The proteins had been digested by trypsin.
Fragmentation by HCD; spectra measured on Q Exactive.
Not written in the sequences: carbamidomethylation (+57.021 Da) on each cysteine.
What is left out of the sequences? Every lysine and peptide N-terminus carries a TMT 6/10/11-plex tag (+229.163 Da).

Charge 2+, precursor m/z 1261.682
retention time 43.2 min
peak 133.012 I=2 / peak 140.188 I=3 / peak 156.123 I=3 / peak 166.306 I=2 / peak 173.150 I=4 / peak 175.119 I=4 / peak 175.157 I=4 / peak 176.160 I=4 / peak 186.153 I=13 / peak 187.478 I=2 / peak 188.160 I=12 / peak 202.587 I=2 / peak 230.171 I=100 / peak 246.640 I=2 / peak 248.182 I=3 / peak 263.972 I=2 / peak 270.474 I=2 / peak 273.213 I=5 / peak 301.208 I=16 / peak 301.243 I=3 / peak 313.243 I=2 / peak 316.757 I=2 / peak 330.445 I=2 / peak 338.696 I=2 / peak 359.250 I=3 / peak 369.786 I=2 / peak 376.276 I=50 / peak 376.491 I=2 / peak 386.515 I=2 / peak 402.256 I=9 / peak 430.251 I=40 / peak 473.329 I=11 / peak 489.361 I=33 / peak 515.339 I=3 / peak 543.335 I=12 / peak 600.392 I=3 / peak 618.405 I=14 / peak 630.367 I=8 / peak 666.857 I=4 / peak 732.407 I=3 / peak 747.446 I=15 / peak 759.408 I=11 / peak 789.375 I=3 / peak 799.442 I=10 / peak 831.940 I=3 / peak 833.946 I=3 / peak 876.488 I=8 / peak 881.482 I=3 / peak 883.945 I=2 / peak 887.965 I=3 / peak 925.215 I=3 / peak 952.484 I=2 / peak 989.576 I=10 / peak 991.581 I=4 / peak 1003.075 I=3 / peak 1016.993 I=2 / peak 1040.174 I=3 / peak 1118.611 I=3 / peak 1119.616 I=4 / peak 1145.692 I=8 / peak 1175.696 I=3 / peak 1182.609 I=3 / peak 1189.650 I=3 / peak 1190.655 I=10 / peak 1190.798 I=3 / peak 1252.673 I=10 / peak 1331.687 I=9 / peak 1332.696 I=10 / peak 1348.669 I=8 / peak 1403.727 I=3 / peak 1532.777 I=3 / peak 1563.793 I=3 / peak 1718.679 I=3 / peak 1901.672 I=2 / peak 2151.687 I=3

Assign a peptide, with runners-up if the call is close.
AELSEGKCAELEEELK
Probability: 99%
Alternatives: none

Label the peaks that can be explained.
230.17 is cleaved tag, 273.21 is a1, 301.21 is b1, 359.25 is y1-NH3, 376.28 is y1, 402.26 is a2, 430.25 is b2, 489.36 is y2, 515.34 is a3, 543.34 is b3, 600.39 is y3-H2O, 618.41 is y3, 630.37 is b4, 747.45 is y4, 759.41 is b5, 876.49 is y5, 989.58 is y6, 1118.61 is y7, 1119.62 is y7 isotope, 1189.65 is y8, 1252.67 is parent-H2O++

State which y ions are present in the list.
y1, y2, y3, y4, y5, y6, y7 and y8.

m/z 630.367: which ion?
m/z 630.367 = b4; the first 4 residues (AELS), charge 1+.